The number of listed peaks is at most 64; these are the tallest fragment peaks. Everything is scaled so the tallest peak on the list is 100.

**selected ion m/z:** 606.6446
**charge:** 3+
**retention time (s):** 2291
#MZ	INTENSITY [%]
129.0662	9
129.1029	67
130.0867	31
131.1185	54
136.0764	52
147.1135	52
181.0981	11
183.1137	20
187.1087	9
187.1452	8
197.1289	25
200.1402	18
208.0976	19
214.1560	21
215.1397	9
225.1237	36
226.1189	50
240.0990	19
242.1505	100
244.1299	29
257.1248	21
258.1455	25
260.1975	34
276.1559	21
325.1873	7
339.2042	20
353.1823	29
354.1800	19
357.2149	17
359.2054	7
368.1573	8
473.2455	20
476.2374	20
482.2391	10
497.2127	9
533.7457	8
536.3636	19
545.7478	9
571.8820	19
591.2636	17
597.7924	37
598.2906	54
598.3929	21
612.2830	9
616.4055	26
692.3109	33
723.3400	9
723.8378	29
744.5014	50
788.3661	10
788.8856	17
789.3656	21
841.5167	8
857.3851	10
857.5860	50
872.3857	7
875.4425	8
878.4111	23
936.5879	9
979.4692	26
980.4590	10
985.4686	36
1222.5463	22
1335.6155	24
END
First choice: LQLQLDQTK(cm)TDAEEK (75%)
Precursor neutral mass: 1816.912 Da
Fragment matches: y1-18 129.1029, y1-17 130.0867, y1 147.1135, a2 214.1560, b2-17 225.1237, b2 242.1505, y2-18 258.1455, y2 276.1559, y4 476.2374, y9-17(2+) 545.7478, y5 591.2636, y6 692.3109, y12-18(2+) 723.3400, y12-17(2+) 723.8378, y13(2+) 788.8856, y7 878.4111, y8 979.4692, y10 1222.5463

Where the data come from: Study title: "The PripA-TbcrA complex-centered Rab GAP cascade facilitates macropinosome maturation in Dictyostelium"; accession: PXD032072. The biological source of the sample is Dictyostelium discoideum. The peptides result from digestion with trypsin. The instrument was Q Exactive, and the fragmentation method was HCD.